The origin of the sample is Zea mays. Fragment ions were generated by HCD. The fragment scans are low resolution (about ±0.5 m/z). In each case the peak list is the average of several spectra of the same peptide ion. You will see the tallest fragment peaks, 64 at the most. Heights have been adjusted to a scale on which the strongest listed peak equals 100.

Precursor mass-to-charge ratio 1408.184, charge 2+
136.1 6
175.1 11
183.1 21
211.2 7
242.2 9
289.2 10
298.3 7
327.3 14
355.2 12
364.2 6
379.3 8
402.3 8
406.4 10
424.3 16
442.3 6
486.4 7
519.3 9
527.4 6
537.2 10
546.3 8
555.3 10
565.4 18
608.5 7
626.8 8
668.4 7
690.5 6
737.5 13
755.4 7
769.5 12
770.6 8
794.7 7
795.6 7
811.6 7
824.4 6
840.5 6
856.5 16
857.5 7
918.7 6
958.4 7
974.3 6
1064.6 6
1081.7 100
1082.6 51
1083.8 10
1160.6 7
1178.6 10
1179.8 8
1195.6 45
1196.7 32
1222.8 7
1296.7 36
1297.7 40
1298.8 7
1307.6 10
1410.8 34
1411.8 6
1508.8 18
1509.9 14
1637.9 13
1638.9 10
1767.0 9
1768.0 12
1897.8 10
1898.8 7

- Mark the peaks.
  175.1 [y1]; 289.2 [y2]; 402.3 [y3]; 565.4 [y4]; 769.5 [y6]; 856.5 [y7]; 1081.7 [y9]; 1195.6 [y10]; 1296.7 [y11]; 1508.8 [y13]; 1637.9 [y14]; 1767.0 [y15]; 1897.8 [y16]; 242.2 [b3]; 355.2 [b4]; 442.3 [b5]; 555.3 [b6]; 755.4 [b8]; 918.7 [b9]; 1178.6 [b11]; 1307.6 [b12]; 1064.6 [y9-NH3]; 424.3 [b5-H2O]; 537.2 [b6-H2O]; 608.5 [b7-H2O]; 737.5 [b8-H2O]; 1160.6 [b11-H2O]; 327.3 [a4]; 527.4 [a6]; 136.1 [Imm-Y]; 857.5 [y7 isotope]; 1082.6 [y9 isotope]; 1196.7 [y10 isotope]; 1509.9 [y13 isotope]; 1638.9 [y14 isotope]; 1898.8 [y16 isotope]

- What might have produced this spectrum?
  SGPISIAEYMEEVLTNPQSGFYINR
Confidence: secure